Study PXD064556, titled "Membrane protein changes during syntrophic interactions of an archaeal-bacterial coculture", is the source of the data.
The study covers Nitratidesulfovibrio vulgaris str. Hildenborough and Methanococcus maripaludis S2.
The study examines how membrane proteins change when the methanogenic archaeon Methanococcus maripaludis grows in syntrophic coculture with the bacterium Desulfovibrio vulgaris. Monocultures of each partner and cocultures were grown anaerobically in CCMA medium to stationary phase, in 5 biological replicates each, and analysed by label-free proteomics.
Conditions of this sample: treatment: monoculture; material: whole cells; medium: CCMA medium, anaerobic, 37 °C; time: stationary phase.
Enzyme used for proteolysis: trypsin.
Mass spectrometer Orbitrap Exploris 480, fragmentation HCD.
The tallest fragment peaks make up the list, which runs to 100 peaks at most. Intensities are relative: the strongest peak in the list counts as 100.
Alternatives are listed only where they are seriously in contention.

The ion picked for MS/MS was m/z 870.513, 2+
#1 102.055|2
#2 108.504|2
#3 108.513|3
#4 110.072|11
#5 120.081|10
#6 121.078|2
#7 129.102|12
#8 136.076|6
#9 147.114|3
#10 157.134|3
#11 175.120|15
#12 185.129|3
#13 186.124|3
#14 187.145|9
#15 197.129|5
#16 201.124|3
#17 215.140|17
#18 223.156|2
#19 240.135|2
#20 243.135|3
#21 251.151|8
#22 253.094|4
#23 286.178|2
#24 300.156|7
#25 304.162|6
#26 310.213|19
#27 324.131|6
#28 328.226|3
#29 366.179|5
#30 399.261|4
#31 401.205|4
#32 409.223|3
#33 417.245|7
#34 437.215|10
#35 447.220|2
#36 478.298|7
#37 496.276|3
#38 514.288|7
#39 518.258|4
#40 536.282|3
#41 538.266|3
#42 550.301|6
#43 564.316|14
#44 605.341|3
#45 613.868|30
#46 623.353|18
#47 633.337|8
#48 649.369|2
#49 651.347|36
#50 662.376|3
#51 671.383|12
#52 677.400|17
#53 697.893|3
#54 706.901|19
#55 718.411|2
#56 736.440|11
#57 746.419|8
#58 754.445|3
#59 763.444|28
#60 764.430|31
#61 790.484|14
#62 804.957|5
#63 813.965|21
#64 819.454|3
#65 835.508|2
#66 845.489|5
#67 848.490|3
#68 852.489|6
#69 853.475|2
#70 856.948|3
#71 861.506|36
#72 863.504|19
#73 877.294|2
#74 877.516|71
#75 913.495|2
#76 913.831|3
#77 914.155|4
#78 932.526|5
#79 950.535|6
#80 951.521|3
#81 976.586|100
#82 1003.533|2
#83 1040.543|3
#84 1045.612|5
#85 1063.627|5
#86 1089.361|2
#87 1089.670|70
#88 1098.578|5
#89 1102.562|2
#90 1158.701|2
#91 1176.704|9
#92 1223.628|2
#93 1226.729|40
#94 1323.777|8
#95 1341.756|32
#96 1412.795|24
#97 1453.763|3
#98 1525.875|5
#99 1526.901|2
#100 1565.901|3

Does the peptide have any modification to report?
Modifications to report: none.

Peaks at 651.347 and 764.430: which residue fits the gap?
Difference 113.083, in line with leucine or isoleucine (L/I) (residue mass 113.084).

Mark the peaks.
  102.055 imm. E
  110.072 imm. H
  120.081 imm. F
  157.134 IA-CO internal
  175.120 y1
  185.129 IA internal
  187.145 a2
  197.129 b2-H2O
  201.124 SL internal
  215.140 b2
  223.156 HL-CO internal
  243.135 IE internal
  251.151 HL internal
  253.094 DH internal
  286.178 TIA internal
  300.156 IAD internal
  304.162 y2
  310.213 b3-H2O
  324.131 ADH internal
  328.226 b3
  366.179 DHL internal
  399.261 b4
  401.205 TIAD internal
  417.245 y3
  437.215 IADH internal
  496.276 b5-H2O
  514.288 b5
  564.316 y4
  613.868 y10++
  623.353 a6
  633.337 b6-H2O
  651.347 b6
  671.383 y11++
  677.400 y5
  697.893 y12-H2O++
  706.901 y12++
  736.440 a7
  746.419 b7-H2O
  754.445 y13-H2O++
  763.444 y13++
  764.430 b7
  790.484 y6
  804.957 y14-H2O++
  813.965 y14++
  835.508 a8
  845.489 b8-H2O
  861.506 p-H2O++
  863.504 b8
  877.516 y7
  932.526 b9-H2O
  950.535 b9
  976.586 y8
  1045.612 b10-H2O
  1063.627 b10
  1089.670 y9
  1158.701 b11-H2O
  1176.704 b11
  1226.729 y10
  1323.777 b12
  1341.756 y11
  1412.795 y12
  1525.875 y13
  1565.901 b14

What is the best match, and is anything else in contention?
LTIADHLVSLLFIER (prob. 99%)

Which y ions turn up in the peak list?
y1, y2, y3, y4, y5, y6, y7, y8, y9, y10, y11, y12, y13 and y14.